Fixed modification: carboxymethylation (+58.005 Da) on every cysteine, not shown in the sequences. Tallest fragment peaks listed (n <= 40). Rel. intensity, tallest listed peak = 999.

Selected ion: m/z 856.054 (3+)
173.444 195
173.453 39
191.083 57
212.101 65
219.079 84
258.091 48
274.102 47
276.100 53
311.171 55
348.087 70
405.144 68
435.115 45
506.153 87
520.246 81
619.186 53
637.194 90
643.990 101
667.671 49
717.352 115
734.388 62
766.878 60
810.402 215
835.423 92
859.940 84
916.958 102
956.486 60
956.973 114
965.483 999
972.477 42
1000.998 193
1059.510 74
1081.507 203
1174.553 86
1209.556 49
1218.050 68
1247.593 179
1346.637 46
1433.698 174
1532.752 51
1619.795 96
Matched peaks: a2 191.08; internal PN 212.10; b2 219.08; b3-H2O 258.09; internal SGE 274.10; b3 276.10; internal PNV 311.17; internal GEC 348.09; b4 405.14; internal SGEC 435.12; y6 520.25; b6-H2O 619.19; b6 637.19; y15²⁺ 717.35; y8 734.39; y16²⁺ 766.88; y17²⁺ 810.40; y9 835.42; y18²⁺ 859.94; y19²⁺ 916.96; y20-H2O²⁺ 956.49; y20-NH3²⁺ 956.97; y20²⁺ 965.48; y10 972.48; y21²⁺ 1001.00; y11 1059.51; y22²⁺ 1081.51; y24²⁺ 1174.55; y25-NH3²⁺ 1209.56; y25²⁺ 1218.05; y13 1247.59; y15 1433.70; y16 1532.75; y17 1619.80
Best match: MSGECAPNVSVSVSTSHTTISGGGSR (0.99)
Modifications: only the fixed ones
Molecular formula: C101H168N32O42S2
Theoretical neutral mass: 2565.1435 Da
Explained intensity: 88%
Backbone bonds with an ion: 17 of 25
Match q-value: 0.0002
Protein match: Keratin, type II cytoskeletal 1 (KRT1, P04264)
Position in protein: 493-518
Species: Homo sapiens

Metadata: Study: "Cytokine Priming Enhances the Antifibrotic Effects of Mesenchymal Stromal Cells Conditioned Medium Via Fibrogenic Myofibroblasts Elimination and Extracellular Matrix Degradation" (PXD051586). Biological source: Homo sapiens. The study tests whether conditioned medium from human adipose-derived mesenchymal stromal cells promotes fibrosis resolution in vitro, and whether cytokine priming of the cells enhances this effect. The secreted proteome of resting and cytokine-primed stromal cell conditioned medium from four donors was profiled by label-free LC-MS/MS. Sample conditions: strain: adipose-derived mesenchymal stromal cells; material: conditioned medium; treatment: none (resting); extract: proteins retained on 3 kDa filter. Proteins were cut into peptides with trypsin. Measured on Orbitrap Fusion.